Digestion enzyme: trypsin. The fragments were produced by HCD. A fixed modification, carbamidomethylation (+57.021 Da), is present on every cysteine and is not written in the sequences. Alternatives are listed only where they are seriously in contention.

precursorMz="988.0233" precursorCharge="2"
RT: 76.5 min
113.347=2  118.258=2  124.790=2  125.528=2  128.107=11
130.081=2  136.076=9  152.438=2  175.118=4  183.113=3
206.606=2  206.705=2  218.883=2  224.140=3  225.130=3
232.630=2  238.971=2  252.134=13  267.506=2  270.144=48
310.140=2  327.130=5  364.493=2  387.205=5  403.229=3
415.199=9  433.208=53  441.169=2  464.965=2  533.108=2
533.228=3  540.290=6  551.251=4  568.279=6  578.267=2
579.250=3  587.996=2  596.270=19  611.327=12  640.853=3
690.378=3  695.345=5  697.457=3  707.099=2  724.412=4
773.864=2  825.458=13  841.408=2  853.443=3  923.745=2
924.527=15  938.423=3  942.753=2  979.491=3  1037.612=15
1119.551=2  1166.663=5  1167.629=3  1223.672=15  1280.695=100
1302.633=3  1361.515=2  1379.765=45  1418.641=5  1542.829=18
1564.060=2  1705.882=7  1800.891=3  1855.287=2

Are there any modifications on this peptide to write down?
Yes, the peptide bears acetylation on the N-terminus.

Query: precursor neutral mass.
It comes to 1974.032 Da, via (m/z − 1.00728) × 2.

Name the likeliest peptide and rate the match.
[Acetyl]-LNYYVGGEIVTIAHLDR (confidence 90%)

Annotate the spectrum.
1280.70 -> y12 | 433.21 -> b3 | 270.14 -> b2 | 1379.77 -> y13 | 596.27 -> b4 | 1542.83 -> y14 | 924.53 -> y8 | 1037.61 -> y9 | 1223.67 -> y11 | 252.13 -> b2-H2O | 825.46 -> y7 | 611.33 -> y5 | 128.11 -> a1 | 415.20 -> b3-H2O | 136.08 -> imm(Y) | 1705.88 -> y15 | 540.29 -> y4 | 568.28 -> a4 | 1166.66 -> y10 | 695.35 -> b5 | 724.41 -> y6 | 175.12 -> y1 | 938.42 -> b8 | 403.23 -> y3 | 979.49 -> precursor-NH3^2 | 640.85 -> y12^2 | 853.44 -> y15^2 | 690.38 -> y13^2 | 1800.89 -> b16 | 579.25 -> b4-NH3 | 578.27 -> b4-H2O

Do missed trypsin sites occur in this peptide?
Missed sites: 0.